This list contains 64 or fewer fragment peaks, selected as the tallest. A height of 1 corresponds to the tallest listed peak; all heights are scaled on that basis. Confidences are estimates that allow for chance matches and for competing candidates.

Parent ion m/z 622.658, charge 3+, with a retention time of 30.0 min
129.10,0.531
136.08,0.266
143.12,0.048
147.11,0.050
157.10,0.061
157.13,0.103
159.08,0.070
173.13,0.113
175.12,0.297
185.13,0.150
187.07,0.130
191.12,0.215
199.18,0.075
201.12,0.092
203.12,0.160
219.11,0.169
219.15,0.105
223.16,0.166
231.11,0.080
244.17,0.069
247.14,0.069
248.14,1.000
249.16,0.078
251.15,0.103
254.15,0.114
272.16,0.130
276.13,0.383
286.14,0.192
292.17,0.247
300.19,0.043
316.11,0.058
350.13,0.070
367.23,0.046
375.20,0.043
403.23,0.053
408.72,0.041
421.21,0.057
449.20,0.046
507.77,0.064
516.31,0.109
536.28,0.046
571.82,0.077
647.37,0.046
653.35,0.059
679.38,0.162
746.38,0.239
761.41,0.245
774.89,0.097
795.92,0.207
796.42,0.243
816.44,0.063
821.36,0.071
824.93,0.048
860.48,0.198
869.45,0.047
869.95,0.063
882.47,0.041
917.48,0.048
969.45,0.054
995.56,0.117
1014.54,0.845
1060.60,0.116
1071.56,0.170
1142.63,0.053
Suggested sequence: (+57.02)-AFVGEYKPTHYLLDR
Estimated probability: 0.75
Competing matches: other (0.25)
Measured neutral mass: 1864.952 Da
Peak labels:
- a2, 248.14
- y8, 1014.54
- internal-VG-CO, 129.10
- b2, 276.13
- y1, 175.12
- imm(Y), 136.08
- internal-YK, 292.17
- y13(2+) 13C, 796.42
- y12(2+), 746.38
- y13(2+), 795.92
- internal-VGE, 286.14
- y5, 679.38
- internal-GE, 187.07
- y4, 516.31
- internal-FV-CO, 219.15
- y9(2+), 571.82
- internal-GE-CO, 159.08
- internal-GEY, 350.13
- internal-FV, 247.14
- y8(2+), 507.77
- y14(2+) 13C, 869.95
- y6, 816.44
- internal-VG, 157.10
- y10(2+), 653.35
- internal-EYK, 421.21
- y9, 1142.63
- y3, 403.23
- y7, 917.48
- y14(2+), 869.45
- internal-VGEY, 449.20
- b3, 375.20
- y6(2+), 408.72

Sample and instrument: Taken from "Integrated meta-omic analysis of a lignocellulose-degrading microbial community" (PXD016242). For digestion, trypsin was used. Instrument: Q Exactive, HCD.